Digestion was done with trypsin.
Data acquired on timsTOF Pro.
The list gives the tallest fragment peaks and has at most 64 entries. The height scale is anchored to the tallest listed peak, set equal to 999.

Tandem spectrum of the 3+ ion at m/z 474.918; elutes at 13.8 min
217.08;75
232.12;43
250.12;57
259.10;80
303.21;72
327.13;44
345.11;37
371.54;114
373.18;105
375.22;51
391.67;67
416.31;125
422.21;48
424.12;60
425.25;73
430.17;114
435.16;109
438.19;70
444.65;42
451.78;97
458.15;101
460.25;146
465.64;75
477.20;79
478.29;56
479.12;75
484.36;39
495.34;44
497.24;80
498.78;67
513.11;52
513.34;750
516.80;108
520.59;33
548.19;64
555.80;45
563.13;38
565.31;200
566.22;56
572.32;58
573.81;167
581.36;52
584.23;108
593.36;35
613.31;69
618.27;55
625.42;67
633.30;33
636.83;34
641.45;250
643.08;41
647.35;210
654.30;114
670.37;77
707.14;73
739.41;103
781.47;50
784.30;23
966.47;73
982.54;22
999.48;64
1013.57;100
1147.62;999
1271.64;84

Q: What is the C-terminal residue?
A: The residue is arginine (R).

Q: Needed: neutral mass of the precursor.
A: 1421.732 Da = 3 × (m/z − 1.00728).

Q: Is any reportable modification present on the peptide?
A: No modifications to list.

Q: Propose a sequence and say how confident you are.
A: EFDENFKPLKR 99%

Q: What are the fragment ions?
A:
259.10  b2-H2O
303.21  y2
451.78  y7 2+
495.34  y4-H2O
513.34  y4
565.31  y9-NH3 2+
573.81  y9 2+
641.45  y5
647.35  y10 2+

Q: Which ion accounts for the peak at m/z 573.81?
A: Assignment for m/z 573.81: y9 2+, i.e. the last 9 residues (DENFKPLKR), charge 2+.

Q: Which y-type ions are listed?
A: y2, y4, y5, y7, y9 and y10.